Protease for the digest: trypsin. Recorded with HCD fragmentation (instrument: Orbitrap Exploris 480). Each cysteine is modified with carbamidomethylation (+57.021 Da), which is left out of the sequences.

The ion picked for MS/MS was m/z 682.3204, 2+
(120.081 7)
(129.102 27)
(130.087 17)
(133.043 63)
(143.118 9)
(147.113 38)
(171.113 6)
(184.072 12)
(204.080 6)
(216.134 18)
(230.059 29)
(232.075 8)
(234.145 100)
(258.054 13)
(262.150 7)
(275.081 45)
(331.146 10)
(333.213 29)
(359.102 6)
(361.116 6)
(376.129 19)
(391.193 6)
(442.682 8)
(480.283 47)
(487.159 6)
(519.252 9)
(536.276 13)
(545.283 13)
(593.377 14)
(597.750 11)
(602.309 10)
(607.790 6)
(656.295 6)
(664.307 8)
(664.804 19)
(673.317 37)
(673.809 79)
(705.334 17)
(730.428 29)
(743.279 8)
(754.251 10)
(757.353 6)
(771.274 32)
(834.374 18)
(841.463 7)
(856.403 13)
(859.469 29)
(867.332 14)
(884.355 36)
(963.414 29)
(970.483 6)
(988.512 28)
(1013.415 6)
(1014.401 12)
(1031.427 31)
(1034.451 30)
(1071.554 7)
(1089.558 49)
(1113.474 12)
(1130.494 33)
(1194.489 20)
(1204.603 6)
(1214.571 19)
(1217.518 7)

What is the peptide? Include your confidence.
CNTEEHIFVSK (high, 99%)

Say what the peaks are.
- immonium F, 120.081
- y1-H2O, 129.102
- y1-NH3, 130.087
- a1, 133.043
- y1, 147.113
- y2-H2O, 216.134
- y2, 234.145
- b2-NH3, 258.054
- b2, 275.081
- y3, 333.213
- b3-NH3, 359.102
- b3, 376.129
- b7++, 442.682
- y4, 480.283
- b4-H2O, 487.159
- y9-H2O++, 536.276
- y9++, 545.283
- y10++, 602.309
- p-H2O++, 673.317
- p-NH3++, 673.809
- y6, 730.428
- a6, 743.279
- b6-NH3, 754.251
- b6, 771.274
- y7-H2O, 841.463
- y7, 859.469
- b7-NH3, 867.332
- b7, 884.355
- y8, 988.512
- b8-H2O, 1013.415
- b8-NH3, 1014.401
- b8, 1031.427
- y9-H2O, 1071.554
- y9, 1089.558
- b9-NH3, 1113.474
- b9, 1130.494
- b10, 1217.518

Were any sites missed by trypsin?
No site was missed.

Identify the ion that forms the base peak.
The peak at m/z 234.145 is assigned to y2, which represents the last 2 residues (SK), charge 1+.

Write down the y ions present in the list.
y1, y2, y3, y4, y6, y7, y8, y9 and y10.

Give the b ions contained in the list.
b2, b3, b6, b7, b8, b9 and b10.